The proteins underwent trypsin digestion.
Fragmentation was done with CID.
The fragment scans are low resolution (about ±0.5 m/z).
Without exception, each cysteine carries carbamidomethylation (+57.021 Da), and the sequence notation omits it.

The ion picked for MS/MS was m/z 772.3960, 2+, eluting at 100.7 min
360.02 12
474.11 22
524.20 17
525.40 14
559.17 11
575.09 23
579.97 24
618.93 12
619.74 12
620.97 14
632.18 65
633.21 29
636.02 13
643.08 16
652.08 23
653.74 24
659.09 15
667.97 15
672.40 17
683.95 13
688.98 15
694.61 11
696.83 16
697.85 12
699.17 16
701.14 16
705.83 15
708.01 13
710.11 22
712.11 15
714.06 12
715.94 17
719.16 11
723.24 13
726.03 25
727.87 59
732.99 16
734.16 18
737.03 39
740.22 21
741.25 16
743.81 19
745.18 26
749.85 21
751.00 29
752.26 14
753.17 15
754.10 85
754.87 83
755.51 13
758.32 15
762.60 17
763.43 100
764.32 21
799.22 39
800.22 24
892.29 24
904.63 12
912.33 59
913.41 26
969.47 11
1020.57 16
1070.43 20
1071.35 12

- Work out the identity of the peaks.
  360.02 y3
474.11 y4
524.20 b5
575.09 y5
632.18 y6
633.21 y6 isotope
652.08 b6
745.18 y7
763.43 p-H2O 2+
799.22 b7
800.22 b7 isotope
892.29 y8
912.33 b8
913.41 b8 isotope
1070.43 b10
1071.35 b10 isotope

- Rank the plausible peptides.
  (pyro)-QAVLEQFLGTNGQR (confidence 99%)